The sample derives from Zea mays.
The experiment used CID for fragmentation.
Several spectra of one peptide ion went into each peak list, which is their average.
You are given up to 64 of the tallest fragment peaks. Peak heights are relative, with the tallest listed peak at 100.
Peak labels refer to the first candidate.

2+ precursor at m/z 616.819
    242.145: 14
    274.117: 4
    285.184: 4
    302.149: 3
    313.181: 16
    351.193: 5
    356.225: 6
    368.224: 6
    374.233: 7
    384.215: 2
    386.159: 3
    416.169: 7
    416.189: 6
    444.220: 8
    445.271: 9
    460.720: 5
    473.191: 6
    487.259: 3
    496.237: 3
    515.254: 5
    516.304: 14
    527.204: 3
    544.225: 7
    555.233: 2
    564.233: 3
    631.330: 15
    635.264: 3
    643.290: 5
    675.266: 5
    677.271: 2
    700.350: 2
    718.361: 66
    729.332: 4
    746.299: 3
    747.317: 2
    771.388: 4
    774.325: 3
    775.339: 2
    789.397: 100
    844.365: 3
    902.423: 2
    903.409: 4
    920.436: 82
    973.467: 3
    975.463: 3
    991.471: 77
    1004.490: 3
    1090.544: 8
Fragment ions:
y3	374.233
y4	445.271
y5	516.304
y6	631.330
y7	718.361
y8	789.397
y9	920.436
y9²⁺	460.720
y10	991.471
y10²⁺	496.237
y11	1090.544
b3	242.145
b4	313.181
b5	444.220
b6	515.254
y3-H2O	356.225
y7-H2O	700.350
y8-H2O	771.388
y9-H2O	902.423
y9-NH3	903.409
y10-H2O	973.467
a4	285.184
a6	487.259
AMA internal	274.117
VAM internal	302.149
DAAQ internal	386.159
ID: AAVAMASDAAQVK, firm, 99%
Chemical formula: C51H89N15O18S
Monoisotopic mass: 1231.6231 Da
Order not fixed by the main ion series: Q11-K13